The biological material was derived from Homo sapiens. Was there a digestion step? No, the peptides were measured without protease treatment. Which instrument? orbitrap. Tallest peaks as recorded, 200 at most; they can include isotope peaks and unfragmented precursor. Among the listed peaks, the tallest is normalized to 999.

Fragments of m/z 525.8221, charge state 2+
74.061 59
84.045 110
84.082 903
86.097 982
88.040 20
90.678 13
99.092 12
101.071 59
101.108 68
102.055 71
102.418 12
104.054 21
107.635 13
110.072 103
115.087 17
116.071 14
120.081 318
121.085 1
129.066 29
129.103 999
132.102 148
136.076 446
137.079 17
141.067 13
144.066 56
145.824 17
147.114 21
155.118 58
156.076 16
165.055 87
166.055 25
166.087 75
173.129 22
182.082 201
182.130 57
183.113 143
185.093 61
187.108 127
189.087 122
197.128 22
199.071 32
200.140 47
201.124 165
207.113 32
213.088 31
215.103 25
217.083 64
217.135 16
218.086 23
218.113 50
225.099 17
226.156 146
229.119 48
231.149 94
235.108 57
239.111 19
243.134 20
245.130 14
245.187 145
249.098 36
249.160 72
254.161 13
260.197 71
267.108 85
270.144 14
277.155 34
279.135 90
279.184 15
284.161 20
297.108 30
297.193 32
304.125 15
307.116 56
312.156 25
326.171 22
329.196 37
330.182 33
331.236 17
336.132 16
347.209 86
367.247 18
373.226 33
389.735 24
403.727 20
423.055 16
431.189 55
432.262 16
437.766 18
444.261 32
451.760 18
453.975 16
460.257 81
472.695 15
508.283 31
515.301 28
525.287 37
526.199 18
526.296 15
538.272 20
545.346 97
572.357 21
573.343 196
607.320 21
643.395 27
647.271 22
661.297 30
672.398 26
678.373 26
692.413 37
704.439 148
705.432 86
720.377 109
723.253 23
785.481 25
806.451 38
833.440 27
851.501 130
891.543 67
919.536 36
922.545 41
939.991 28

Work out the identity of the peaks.
132.102	y_1 +L
245.187	y_2 +L
704.439	y_6
851.501	y_7 +F
922.545	y_8 +A
200.140	b_2 +KA
347.209	b_3 +F
444.261	b_4 +P
572.357	b_5 +K
643.395	b_6 +A
806.451	b_7 +Y
403.727	b_7++
919.536	b_8 +L
182.130	b_2-H2O
183.113	b_2-NH3
329.196	b_3-H2O
330.182	b_3-NH3
451.760	b_8-NH3++
101.108	a_1
891.543	a_8
297.193	internal PKA
373.226	internal FPK
460.257	internal PKAY
573.343	internal PKAYL
84.082	immonium K-NH3
86.097	immonium L/I
120.081	immonium F
136.076	immonium Y
121.085	immonium F isotope
137.079	immonium Y isotope

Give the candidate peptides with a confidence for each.
KAFPKAYLL
Confidence: very high

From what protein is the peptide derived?
Transcription factor E4F1 (E4F1, Q66K89), residues 470 to 478.

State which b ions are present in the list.
b2, b3, b4, b5, b6, b7 and b8.

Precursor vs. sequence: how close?
Against the calculated m/z of 525.8210, the error is +2.2 ppm.